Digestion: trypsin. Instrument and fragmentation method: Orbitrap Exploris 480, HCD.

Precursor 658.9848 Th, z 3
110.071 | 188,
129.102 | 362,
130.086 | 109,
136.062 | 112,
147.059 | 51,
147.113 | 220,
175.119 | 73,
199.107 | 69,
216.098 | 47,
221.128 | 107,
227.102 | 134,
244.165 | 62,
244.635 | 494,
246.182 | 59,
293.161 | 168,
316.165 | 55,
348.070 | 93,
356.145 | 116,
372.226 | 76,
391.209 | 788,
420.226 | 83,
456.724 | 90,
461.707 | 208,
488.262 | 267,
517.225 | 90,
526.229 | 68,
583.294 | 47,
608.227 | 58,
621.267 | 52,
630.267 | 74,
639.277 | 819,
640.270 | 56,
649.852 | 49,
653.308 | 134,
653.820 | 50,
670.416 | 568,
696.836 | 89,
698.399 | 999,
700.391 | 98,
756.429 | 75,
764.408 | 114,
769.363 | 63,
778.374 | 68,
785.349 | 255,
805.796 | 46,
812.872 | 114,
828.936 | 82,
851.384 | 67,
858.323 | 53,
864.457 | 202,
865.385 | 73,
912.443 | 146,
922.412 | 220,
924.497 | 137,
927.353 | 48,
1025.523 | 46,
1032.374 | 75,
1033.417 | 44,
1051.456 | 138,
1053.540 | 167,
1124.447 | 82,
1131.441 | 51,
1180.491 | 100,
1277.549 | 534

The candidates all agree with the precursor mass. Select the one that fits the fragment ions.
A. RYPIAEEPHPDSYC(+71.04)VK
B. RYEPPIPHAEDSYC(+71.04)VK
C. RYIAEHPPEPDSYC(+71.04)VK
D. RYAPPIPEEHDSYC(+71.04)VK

Best fit: D

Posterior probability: 90%
Labelled peaks: imm. H = 110.071, y1-H2O = 129.102, y1-NH3 = 130.086, y1 = 147.113, PE-CO internal = 199.107, PE internal = 227.102, b4 2+ = 244.635, y2 = 246.182, b5 2+ = 293.161, PEE internal = 356.145, b3 = 391.209, y3 = 420.226, y7 2+ = 461.707, b4 = 488.262, y8-H2O 2+ = 517.225, y8 2+ = 526.229, y4 = 583.294, PEEHD internal = 608.227, y10-H2O 2+ = 630.267, y10 2+ = 639.277, b11 2+ = 653.308, b12 2+ = 696.836, b6 = 698.399, b13-H2O 2+ = 769.363, b13 2+ = 778.374, y6 = 785.349, b14 2+ = 865.385, y7 = 922.412, b8 = 924.497, y8 = 1051.456, b9 = 1053.540, y9 = 1180.491, y10 = 1277.549